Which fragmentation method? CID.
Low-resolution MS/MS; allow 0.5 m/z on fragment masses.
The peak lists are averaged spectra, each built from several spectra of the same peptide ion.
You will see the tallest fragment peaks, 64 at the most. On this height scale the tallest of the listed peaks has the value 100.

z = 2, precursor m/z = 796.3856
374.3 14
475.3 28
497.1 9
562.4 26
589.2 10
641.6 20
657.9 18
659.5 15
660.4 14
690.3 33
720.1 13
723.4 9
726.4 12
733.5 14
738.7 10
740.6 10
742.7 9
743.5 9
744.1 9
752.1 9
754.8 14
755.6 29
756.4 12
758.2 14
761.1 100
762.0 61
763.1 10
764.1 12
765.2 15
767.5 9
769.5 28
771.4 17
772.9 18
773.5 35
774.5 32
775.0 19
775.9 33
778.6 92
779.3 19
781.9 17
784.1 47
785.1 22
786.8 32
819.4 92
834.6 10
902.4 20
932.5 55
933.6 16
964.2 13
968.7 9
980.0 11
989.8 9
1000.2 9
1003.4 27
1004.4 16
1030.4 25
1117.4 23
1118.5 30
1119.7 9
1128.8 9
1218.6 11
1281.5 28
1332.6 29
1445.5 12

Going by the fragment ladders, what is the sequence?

Precursor at m/z 796.3856 and 2+, hence neutral mass 1590.757 Da.

Reading from the C-terminal end, the y series starts at water plus a proton (19.018):
y? 374.3: +355.3 = a gap, left open
y? 475.3: +101.0 = T
y? 562.4: +87.1 = S
y? 690.3: +127.9 = K/Q
y? 819.4: +129.1 = E
y? 932.5: +113.1 = L/I
y? 1003.4: +70.9 = A
y? 1118.5: +115.1 = D
y? 1281.5: +163.0 = Y
From the last y ion to the whole peptide (MH+): 310.3 = a gap (could be F + Y, or M(+15.99) + Y, in either order)

Take a proton (1.007) as the start and read the b series from the N-terminus:
b? 589.2: +588.2 = a gap, left open
b? 773.5: +184.3 = a gap (could be A + L/I, or P + S, in either order)
b? 902.4: +128.9 = E
b? 1030.4: +128.0 = K/Q
b? 1117.4: +87.0 = S
b? 1218.6: +101.2 = T
b? 1332.6: +114.0 = N
b? 1445.5: +112.9 = L/I
Whole peptide (MH+, less water) minus the last b ion: 128.3 = K/Q

That gives [310.3]YDALE(K/Q)STNL(K/Q); these steps do not settle the rest. L stands for leucine or isoleucine, which have the same mass.

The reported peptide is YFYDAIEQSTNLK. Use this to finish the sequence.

- YF: calculated 310.132, observed 310.3
Its calculated mass is 1590.757 Da, and the precursor gives 1590.757.

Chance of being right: 99%
Assignments: {"374.3": "y3", "475.3": "y4", "562.4": "y5", "589.2": "b4", "641.6": "y11^2+", "690.3": "y6", "773.5": "b6", "819.4": "y7", "902.4": "b7", "932.5": "y8", "933.6": "y8 13C", "1003.4": "y9", "1004.4": "y9 13C", "1030.4": "b8", "1117.4": "b9", "1118.5": "y10", "1119.7": "y10 13C", "1218.6": "b10", "1281.5": "y11", "1332.6": "b11", "1445.5": "b12"}